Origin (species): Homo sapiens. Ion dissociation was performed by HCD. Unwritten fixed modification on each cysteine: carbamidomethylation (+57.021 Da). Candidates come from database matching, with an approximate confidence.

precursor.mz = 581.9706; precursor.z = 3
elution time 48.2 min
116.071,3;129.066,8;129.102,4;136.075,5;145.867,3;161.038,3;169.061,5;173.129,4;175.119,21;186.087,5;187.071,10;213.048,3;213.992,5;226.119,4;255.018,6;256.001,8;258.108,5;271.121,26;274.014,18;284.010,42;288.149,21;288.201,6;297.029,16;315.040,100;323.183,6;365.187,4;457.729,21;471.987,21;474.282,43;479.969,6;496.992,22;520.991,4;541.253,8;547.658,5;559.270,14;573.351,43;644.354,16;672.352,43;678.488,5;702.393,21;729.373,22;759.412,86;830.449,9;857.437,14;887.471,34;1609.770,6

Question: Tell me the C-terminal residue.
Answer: R = arginine.

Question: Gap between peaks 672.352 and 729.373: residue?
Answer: The two peaks differ by 57.021; this matches glycine (G), residue mass 57.021.

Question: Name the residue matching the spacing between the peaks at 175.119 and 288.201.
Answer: It works out to 113.082, which fits leucine or isoleucine (L/I) (residue mass 113.084).

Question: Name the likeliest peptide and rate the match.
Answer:
* MRPSSLGQGAGEVWLR	very high, 99%

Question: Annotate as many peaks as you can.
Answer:
y6 759.412
y4 573.351
b6 672.352
y3 474.282
y8 887.471
b2-NH3 271.121
b7 729.373
b2 288.149
y1 175.119
b9++ 457.729
y5 702.393
a6 644.354
b8 857.437
b5 559.270
internal GE 187.071
y7 830.449
internal GA 129.066
b5-H2O 541.253
y2 288.201
internal GE-H2O 169.061
internal GQ 186.087
internal AGE 258.108
b7++ 365.187

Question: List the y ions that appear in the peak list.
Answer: y1, y2, y3, y4, y5, y6, y7 and y8.

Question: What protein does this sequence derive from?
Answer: Fibroblast growth factor-binding protein 2 (FGFBP2, Q9BYJ0), residues 45 to 60.

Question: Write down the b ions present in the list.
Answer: b2, b5, b6, b7, b8 and b9.

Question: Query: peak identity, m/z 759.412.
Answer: m/z: 759.412 | Ion: y6 | Description: the last 6 residues (GEVWLR), charge 1+